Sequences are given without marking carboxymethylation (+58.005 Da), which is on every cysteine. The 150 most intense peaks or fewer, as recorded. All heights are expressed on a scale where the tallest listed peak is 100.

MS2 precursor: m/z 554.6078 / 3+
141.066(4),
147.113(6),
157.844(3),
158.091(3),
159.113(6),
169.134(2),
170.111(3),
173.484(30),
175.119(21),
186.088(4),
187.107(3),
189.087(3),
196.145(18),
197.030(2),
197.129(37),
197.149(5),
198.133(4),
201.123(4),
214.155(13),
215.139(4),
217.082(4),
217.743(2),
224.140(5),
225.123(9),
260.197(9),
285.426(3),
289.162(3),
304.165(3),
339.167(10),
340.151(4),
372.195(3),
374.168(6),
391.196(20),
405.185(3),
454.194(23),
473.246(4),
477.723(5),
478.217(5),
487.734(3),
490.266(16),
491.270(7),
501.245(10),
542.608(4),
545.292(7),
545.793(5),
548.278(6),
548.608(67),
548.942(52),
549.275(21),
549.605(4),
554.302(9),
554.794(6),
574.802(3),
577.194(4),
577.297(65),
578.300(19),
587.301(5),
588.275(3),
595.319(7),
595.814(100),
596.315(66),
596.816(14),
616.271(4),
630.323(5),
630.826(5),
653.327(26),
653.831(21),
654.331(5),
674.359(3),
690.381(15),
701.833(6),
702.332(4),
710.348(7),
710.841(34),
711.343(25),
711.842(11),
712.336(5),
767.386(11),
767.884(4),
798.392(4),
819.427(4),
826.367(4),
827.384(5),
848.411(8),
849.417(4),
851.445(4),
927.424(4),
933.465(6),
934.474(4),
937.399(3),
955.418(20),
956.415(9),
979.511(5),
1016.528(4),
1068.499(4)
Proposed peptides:
1. QLDDTRNQ[+0.9840]LSVSER (prob. 85%)
2. QLDDTRN[+0.9840]QLSVSER (prob. 15%)
Modified residues: deamidation on Q8
Chemical formula: C66H112N22O28
Precursor error: -0.0 ppm
Intensity explained: 76%
Protein: Paramyosin (MEDL_24660, A0A8S3RM96)
Organism: Mytilus edulis
Precursor neutral mass: 1660.802 Da
Residues whose order the peaks leave open: none
Annotated peaks for the first candidate:
- y1, 175.12
- y2, 304.17
- y3, 391.20
- y4, 490.27
- y5, 577.30
- y6, 690.38
- y7, 819.43
- y8, 933.47
- y9²⁺, 545.29
- y10²⁺, 595.81
- y11²⁺, 653.33
- y12²⁺, 710.84
- y13²⁺, 767.39
- y1-NH3, 158.09
- y3-NH3, 374.17
- y10-NH3²⁺, 587.30
- y12-H2O²⁺, 701.83
- b2-H2O, 224.14
- b2-NH3, 225.12
- b3-H2O, 339.17
- b3-NH3, 340.15
- b4-H2O, 454.19
- b7-NH3, 826.37
- b8-NH3, 955.42
- b8-H2O²⁺, 477.72
- b8-NH3²⁺, 478.22
- b9-NH3, 1068.50
- a2, 214.16
- precursor-H2O³⁺, 548.61
- internal SV-CO, 159.11
- internal SV, 187.11
- internal DT-CO, 189.09
- internal LS, 201.12
- internal DT, 217.08
- internal TRNQ[+0.9840], 501.25
- y4 iso1, 491.27
- y9²⁺ iso1, 545.79
- precursor-H2O³⁺ iso1, 548.94
- precursor-H2O³⁺ iso2, 549.28
- precursor-H2O³⁺ iso3, 549.61
- y5 iso1, 578.30
- y10²⁺ iso1, 596.32
- y10²⁺ iso2, 596.82
- y11²⁺ iso1, 653.83
- y11²⁺ iso2, 654.33
- y12-H2O²⁺ iso1, 702.33
- y12²⁺ iso1, 711.34
- y12²⁺ iso2, 711.84
- y13²⁺ iso1, 767.88
- y8 iso1, 934.47
- b8-NH3 iso1, 956.42

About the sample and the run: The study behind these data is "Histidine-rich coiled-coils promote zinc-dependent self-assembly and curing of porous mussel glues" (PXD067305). Sampled organism(s): Mytilus edulis. Digest: trypsin. These spectra were measured on Orbitrap Fusion.